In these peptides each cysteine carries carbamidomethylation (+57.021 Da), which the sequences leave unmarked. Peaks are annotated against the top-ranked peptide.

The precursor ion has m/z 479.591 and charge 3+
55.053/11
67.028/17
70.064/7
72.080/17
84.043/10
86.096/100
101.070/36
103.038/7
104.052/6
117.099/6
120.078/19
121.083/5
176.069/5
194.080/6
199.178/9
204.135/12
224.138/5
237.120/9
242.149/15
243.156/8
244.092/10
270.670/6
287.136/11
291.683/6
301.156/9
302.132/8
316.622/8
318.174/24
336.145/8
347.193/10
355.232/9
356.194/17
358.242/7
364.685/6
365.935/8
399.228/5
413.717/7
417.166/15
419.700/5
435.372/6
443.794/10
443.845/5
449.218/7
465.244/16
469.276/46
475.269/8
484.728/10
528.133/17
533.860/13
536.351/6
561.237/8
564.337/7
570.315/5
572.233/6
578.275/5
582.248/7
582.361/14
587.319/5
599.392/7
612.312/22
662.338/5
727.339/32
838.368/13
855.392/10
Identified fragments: y(2) +GK (204.135), y(3) +N (318.174), y(4) +F (465.244), y(5) +F (612.312), y(6) +D (727.339), y(7) +Q (855.392), b(3) +VQQ (356.194), b(4) +L (469.276), b(5) +L (582.361), y(7)-NH3 (838.368), internal QL (242.149), internal QD (244.092), internal QLL (355.232), immonium V (72.080), immonium Q-NH3 (84.043), immonium L/I (86.096), immonium Q (101.070), immonium F (120.078), immonium F 13C (121.083)
Peptide candidates:
  VQQLLQDFFNGK	99%
Modifications: none; Elemental formula: C66H101N17O19; Calculated monoisotopic mass: 1435.7460 Da; Intensity explained: 55%; Bond coverage: 8 of 11; Neutral mass: 1435.751 Da; Order not fixed by the main ion series: V1-Q3, G11-K12

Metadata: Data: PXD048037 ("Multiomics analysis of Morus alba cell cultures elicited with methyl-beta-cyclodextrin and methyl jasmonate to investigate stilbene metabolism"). The sample was sourced from Morus alba. Experimental condition: material: suspension culture cells; extract: total protein, phenol extraction, tryptic digest; treatment: control (unelicited); time: 72 h. Cleaved with trypsin. MS/MS on 6550 iFunnel Q-TOF LC/MS, fragmentation by CID.